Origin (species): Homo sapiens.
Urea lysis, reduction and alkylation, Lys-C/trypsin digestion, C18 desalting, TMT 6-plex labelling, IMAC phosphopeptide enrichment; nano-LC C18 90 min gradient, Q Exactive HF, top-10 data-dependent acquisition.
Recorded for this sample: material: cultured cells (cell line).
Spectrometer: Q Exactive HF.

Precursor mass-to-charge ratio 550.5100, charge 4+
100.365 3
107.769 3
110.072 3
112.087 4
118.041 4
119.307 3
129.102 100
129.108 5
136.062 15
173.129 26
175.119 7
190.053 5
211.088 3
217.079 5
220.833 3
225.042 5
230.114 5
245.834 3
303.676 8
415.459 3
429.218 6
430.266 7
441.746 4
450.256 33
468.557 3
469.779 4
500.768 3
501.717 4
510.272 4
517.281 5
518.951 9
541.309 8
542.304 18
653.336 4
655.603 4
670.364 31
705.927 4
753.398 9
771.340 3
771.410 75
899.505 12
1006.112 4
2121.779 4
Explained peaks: no assignments
Top hit: no peptide assigned
Observed mass: 2198.011 Da